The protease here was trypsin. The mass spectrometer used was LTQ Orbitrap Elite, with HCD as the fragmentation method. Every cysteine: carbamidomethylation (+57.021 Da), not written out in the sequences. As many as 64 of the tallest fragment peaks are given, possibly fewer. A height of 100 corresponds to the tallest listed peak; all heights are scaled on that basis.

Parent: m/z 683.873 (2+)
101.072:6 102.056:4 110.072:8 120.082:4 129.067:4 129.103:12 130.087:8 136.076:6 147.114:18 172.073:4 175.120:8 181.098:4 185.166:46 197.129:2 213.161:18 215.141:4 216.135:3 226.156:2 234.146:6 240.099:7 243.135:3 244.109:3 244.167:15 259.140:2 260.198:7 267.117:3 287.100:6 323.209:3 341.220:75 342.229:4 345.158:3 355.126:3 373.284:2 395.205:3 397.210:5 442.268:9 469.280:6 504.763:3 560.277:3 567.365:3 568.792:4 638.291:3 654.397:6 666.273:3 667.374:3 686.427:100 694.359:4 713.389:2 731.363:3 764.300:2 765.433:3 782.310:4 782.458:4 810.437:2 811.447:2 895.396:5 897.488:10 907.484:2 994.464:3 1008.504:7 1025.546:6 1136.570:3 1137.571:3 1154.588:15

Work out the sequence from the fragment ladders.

Precursor m/z = 683.873, charge = 2+, neutral mass = 1365.731 Da.

The y ladder begins at 19.018 (water plus a proton) and is read from the C-terminus:
y1 147.114: +128.096 = K
y2 260.198: +113.084 = L/I
y3 373.284: +113.086 = L/I
y5 567.365: +194.081 = a gap consistent with G + H
y6 654.397: +87.032 = S
y7 782.458: +128.061 = Q
y8 897.488: +115.030 = D
y9 1025.546: +128.058 = Q
y10 1154.588: +129.042 = E
Step from the last y ion to MH+: 212.15 = a gap consistent with L/I + V

From a start of one proton (1.007), the b ions read from the N-terminal end:
b2 213.161: +212.154 = a gap consistent with L/I + V
b(n) 994.464: +781.303 = an open gap
From the final b ion to the whole peptide (MH+ minus water): 354.26 = an open gap

These steps get as far as <212.154>EQDQS<194.081>LLK, leaving the gaps open. Each L may be isoleucine.

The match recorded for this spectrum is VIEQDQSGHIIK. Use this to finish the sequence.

The gap of 212.154 is VI, calculated 212.152.
The gap of 194.081 is GH, calculated 194.080.
The whole peptide comes to 1365.725 Da, against 1365.731 measured.

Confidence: confident
Peak annotations: 101.072 -> immonium Q, 102.056 -> immonium E, 110.072 -> immonium H, 129.103 -> y1-H2O, 130.087 -> y1-NH3, 147.114 -> y1, 185.166 -> a2, 213.161 -> b2, 260.198 -> y2, 373.284 -> y3, 395.205 -> SGHI internal, 504.763 -> y9-NH3^2, 567.365 -> y5, 568.792 -> y10-H2O^2, 654.397 -> y6, 765.433 -> y7-NH3, 782.458 -> y7, 897.488 -> y8, 994.464 -> b9, 1025.546 -> y9, 1136.570 -> y10-H2O, 1137.571 -> y10-H2O+i, 1154.588 -> y10